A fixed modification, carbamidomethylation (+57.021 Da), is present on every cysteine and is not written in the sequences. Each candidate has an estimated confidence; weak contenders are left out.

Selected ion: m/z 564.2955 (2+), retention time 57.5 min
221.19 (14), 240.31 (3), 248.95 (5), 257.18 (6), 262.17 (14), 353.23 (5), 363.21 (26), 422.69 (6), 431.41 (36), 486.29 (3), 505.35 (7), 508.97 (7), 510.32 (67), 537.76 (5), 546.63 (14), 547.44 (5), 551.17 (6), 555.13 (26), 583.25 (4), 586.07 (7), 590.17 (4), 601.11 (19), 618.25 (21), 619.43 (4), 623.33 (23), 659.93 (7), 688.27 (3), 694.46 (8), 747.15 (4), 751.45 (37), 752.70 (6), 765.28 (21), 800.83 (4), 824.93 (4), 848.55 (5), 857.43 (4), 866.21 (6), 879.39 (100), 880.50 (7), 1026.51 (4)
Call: TFQQIFTSR (very high, 99%)
Mods: none | Elemental formula: C51H78N14O15 | Calculated monoisotopic mass: 1126.5771 Da | Error: -0.6 ppm | Share of listed intensity explained: 78% | Bonds covered: 7 of 8 | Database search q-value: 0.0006 | Source protein: Aciniform spidroin 1A variant 1 (AcSp1A1, A0A8X6QUC5) | Location: 249-257
Fragment assignments: 221.19: a2 | 248.95: b2 | 262.17: y2 | 363.21: y3 | 431.41: y7-H2O^2 | 505.35: b4 | 510.32: y4 | 555.13: precursor-H2O^2 | 601.11: b5-NH3 | 618.25: b5 | 619.43: b5 13C | 623.33: y5 | 751.45: y6 | 765.28: b6 | 848.55: b7-H2O | 879.39: y7 | 880.50: y7 13C | 1026.51: y8

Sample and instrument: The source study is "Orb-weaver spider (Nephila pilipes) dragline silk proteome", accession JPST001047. Organism: Nephila pilipes. The sample: material: dragline silk. The peptides result from digestion with trypsin. Mass spectrometer used: LTQ Orbitrap. MS2 resolution: low (0.5 m/z tolerance).